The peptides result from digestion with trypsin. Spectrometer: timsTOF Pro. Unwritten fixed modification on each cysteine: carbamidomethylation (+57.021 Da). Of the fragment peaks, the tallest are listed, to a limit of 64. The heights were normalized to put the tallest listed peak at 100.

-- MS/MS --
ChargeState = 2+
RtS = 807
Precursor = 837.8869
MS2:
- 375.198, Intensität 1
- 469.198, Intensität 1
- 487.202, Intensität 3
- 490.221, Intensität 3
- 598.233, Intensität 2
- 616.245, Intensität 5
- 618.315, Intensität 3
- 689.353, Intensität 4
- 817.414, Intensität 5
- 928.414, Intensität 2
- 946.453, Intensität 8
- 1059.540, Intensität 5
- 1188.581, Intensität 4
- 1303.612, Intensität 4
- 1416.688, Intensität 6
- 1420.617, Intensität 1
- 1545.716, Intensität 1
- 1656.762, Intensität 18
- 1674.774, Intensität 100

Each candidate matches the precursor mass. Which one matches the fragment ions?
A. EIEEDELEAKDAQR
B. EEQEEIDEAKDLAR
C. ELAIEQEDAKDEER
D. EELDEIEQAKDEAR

Selected: D, EELDEIEQAKDEAR. The b and y ions that match come to 5 for A, 2 for B, 2 for C and 13 for D.

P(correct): 99%
Matched peaks: y3 = 375.198 | b4-H2O = 469.198 | b4 = 487.202 | y4 = 490.221 | b5-H2O = 598.233 | b5 = 616.245 | y5 = 618.315 | y6 = 689.353 | y7 = 817.414 | y8 = 946.453 | y9 = 1059.540 | y10 = 1188.581 | y11 = 1303.612 | y12 = 1416.688 | y13 = 1545.716 | precursor = 1674.774